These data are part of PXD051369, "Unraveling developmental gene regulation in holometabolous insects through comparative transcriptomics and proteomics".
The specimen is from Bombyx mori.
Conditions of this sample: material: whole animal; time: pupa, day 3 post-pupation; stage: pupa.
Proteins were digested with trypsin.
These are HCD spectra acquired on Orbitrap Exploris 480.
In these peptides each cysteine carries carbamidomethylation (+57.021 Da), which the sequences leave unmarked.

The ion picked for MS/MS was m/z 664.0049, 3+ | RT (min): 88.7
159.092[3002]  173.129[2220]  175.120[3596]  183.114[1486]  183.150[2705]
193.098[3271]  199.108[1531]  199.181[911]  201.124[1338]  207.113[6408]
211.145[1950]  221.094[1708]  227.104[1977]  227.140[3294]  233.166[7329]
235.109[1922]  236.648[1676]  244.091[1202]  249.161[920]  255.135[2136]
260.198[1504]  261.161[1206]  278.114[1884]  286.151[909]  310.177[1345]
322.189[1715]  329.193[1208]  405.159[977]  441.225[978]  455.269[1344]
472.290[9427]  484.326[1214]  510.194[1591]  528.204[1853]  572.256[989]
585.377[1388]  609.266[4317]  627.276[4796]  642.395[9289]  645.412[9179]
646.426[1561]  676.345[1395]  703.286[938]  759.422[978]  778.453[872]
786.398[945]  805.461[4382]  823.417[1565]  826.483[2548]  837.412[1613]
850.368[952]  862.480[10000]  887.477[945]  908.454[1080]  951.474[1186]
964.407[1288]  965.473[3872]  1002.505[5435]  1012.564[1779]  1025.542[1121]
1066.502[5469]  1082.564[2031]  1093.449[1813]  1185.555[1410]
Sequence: SDSHTVPLAGYGYGLPISR
Confidence in the match: 0.99
Alternative assignments: nothing close
Mods: none
Calculated mass: 1988.9956 Da
Error: -1.4 ppm
Share of listed intensity explained: 40%
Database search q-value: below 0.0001
Order taken from the database: S1-T5, P7-L8, P16-S18
Labelled peaks:
159.092[3002](?)  173.129[2220](?)  175.120[3596](y1)  183.114[1486](?)  183.150[2705](?)
193.098[3271](?)  199.108[1531](?)  199.181[911](?)  201.124[1338](?)  207.113[6408](?)
211.145[1950](?)  221.094[1708](?)  227.104[1977](?)  227.140[3294](?)  233.166[7329](?)
235.109[1922](?)  236.648[1676](y4 2+)  244.091[1202](?)  249.161[920](?)  255.135[2136](?)
260.198[1504](?)  261.161[1206](?)  278.114[1884](int(GYG))  286.151[909](?)  310.177[1345](?)
322.189[1715](?)  329.193[1208](?)  405.159[977](?)  441.225[978](?)  455.269[1344](?)
472.290[9427](y4)  484.326[1214](?)  510.194[1591](b5-H2O)  528.204[1853](b5)  572.256[989](?)
585.377[1388](y5)  609.266[4317](b6-H2O)  627.276[4796](b6)  642.395[9289](y6)  645.412[9179](?)
646.426[1561](?)  676.345[1395](?)  703.286[938](?)  759.422[978](?)  778.453[872](?)
786.398[945](?)  805.461[4382](y7)  823.417[1565](?)  826.483[2548](?)  837.412[1613](b8)
850.368[952](?)  862.480[10000](y8)  887.477[945](?)  908.454[1080](b9)  951.474[1186](?)
964.407[1288](?)  965.473[3872](b10)  1002.505[5435](?)  1012.564[1779](?)  1025.542[1121](y9)
1066.502[5469](?)  1082.564[2031](y10)  1093.449[1813](?)  1185.555[1410](b12)
Another precursor seems to contribute: AYENFMMMYK/2 at m/z 664.28, with b2 235.109, y2 310.177, y4 572.256, y6 850.368, y7 964.407, y8 1093.449